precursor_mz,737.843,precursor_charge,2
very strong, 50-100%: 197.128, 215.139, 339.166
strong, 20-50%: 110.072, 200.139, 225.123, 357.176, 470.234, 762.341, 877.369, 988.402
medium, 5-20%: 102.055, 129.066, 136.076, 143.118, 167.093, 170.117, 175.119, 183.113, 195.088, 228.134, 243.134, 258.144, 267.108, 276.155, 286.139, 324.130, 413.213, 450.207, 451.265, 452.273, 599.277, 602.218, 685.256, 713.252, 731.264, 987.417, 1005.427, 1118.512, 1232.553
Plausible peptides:
#1 EINLQDYEGHQ(+0.98)K, probability 0.70
#2 something else, probability 0.30
Peak labels:
102.055	a1
110.072	H immonium
136.076	Y immonium
167.093	int(GH-CO)
195.088	int(GH)
200.139	int(IN-CO)
215.139	a2
225.123	b2-H2O
228.134	int(IN)
243.134	b2
258.144	y2-H2O
267.108	int(HQ(+0.98))
276.155	y2
324.130	int(EGH)
339.166	b3-H2O
357.176	b3
413.213	y3
470.234	y4
599.277	y5
762.341	y6
877.369	y7
987.417	y8-H2O
988.402	y8-NH3
1005.427	y8
1118.512	y9
1232.553	y10

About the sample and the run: Sample origin: Mus musculus. The sample: strain: CD1; material: plasma; extract: heparin-bound fraction; health: normal pancreas. Digest: trypsin. The data come from Q Exactive.